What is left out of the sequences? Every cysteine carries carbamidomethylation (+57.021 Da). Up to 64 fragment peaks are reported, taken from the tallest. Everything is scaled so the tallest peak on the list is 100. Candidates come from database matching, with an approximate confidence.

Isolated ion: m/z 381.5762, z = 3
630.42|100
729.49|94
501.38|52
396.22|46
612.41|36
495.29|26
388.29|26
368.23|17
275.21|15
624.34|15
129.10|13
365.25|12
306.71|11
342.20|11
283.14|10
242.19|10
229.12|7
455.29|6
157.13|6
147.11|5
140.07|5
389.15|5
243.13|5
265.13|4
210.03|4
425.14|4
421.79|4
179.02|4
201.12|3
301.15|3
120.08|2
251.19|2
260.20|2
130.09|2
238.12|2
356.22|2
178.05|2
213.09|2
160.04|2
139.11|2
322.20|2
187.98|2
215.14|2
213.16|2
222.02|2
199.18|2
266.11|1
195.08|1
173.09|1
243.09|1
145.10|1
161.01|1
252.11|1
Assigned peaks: 147.11 y1 +K, 260.20 y2 +I, 388.29 y3 +K, 501.38 y4 +L, 251.19 y4++, 421.79 y7++ +DLL, 301.15 b3 +VSN, 129.10 y1-H2O, 130.09 y1-NH3, 242.19 y2-H2O, 283.14 b3-H2O, 624.34 b6-H2O, 342.20 DLL internal, 455.29 DLLL internal
Peptide candidates:
  VSNDLLLKIK, probability 0.50
  VSNLDLLKIK, probability 0.50
The peaks leave doubt about the order of one residue pair.

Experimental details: Sampled organism(s): Homo sapiens. Decellularized tissue sections; ECM enriched, solubilized in 8 M urea, reduced, alkylated, Lys-C and trypsin digested; label-free nanoUPLC-MS/MS (Orbitrap), Mascot search. Recorded for this sample: clinical group: ovarian cancer metastasis; extract: ECM enrichment, urea solubilization, trypsin digest. Digestion: trypsin. Tandem mass spectra were obtained on Q Exactive.